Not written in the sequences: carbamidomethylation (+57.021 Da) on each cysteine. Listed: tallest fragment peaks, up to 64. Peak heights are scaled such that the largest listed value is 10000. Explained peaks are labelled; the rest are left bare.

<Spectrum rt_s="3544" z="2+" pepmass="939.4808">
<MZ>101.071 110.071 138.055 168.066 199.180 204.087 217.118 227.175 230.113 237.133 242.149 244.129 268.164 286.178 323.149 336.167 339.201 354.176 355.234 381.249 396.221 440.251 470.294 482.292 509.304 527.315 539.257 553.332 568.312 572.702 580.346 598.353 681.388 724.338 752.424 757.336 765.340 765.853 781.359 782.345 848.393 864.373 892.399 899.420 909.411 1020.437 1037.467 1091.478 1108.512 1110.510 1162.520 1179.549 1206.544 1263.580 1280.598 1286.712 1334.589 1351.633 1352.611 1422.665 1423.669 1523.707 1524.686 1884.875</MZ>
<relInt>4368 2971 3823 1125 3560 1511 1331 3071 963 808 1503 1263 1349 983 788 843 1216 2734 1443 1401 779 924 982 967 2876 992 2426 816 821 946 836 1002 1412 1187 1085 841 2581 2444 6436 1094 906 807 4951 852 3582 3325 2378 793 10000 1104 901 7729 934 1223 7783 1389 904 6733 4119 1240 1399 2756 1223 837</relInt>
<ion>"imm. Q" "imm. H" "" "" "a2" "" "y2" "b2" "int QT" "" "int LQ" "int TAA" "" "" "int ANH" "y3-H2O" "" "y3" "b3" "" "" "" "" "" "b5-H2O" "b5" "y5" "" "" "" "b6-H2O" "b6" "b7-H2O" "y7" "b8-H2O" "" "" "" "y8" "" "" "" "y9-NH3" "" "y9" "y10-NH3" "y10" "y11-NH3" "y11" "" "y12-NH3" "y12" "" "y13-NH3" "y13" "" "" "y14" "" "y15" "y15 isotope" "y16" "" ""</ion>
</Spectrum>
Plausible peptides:
  LLQTAATAAQQGGQANHPT | very strong, 99%
Share of listed intensity explained: 72% | Bonds covered: 14 of 18 | Source protein: Signal transducer and activator of transcription 3 (STAT3, P40763) | Species: Homo sapiens | Precursor neutral mass: 1876.947 Da | Stretches of unproven order: G13-Q14, A15-N16, P18-T19

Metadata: Sample from Homo sapiens. Experimental condition: material: cultured cells; method: SILAC triplex (light, medium, heavy), Q Exactive HCD DDA; mixed cell types: embryonic stem cells, embryonic stem cell-derived MSC, bone marrow-derived MSC; extract: chromatin-bound protein fraction; fraction: 8. The fragments were produced by HCD.